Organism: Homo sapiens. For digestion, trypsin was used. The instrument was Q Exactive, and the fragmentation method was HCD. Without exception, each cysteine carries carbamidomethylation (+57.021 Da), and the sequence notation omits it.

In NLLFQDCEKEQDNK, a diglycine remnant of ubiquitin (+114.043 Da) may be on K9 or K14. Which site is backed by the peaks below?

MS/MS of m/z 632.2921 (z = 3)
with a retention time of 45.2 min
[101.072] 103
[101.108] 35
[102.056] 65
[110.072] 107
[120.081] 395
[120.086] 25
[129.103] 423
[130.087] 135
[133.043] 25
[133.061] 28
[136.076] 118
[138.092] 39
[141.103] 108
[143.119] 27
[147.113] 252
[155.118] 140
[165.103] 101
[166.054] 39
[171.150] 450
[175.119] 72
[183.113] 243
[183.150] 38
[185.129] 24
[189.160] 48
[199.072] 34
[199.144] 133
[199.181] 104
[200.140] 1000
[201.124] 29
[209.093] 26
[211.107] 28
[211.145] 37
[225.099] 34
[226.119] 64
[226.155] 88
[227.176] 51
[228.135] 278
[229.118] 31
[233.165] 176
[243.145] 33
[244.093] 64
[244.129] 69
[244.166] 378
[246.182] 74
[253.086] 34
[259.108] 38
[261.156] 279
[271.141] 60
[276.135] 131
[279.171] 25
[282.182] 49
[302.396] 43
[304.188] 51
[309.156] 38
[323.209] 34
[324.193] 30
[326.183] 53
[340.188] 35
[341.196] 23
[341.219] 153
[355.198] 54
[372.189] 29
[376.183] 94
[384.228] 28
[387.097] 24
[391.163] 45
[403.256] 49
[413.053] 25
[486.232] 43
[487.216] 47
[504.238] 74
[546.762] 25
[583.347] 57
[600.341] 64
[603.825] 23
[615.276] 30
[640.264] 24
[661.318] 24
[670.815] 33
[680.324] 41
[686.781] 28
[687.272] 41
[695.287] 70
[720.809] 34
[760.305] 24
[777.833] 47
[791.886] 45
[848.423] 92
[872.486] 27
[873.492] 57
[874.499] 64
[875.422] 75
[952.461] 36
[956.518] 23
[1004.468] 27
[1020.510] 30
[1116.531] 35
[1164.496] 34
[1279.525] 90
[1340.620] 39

With the modification on K9 there is a fit to y(1) at 147.113, y(3) at 376.183 and y(4) at 504.238; with it on K14 there is not. The position is K9, as in NLLFQDCEK(+114.04)EQDNK.

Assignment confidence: 99%
Peak annotations:
147.113 → y(1) +K
261.156 → y(2) +N
376.183 → y(3) +D
504.238 → y(4) +Q
875.422 → y(6) +K(+114.04)E
1004.468 → y(7) +E
1164.496 → y(8) +C
1279.525 → y(9) +D
640.264 → y(9)^2+
777.833 → y(11)^2+ +FQ
228.135 → b(2) +NL
341.219 → b(3) +L
129.103 → y(1)-H2O
130.087 → y(1)-NH3
243.145 → y(2)-H2O
244.129 → y(2)-NH3
486.232 → y(4)-H2O
487.216 → y(4)-NH3
615.276 → y(5)-H2O
695.287 → y(10)-H2O^2+
211.107 → b(2)-NH3
323.209 → b(3)-H2O
324.193 → b(3)-NH3
200.140 → a(2)
391.163 → int FQD
101.072 → immonium Q
101.108 → immonium K
102.056 → immonium E
120.081 → immonium F
133.043 → immonium C(cam)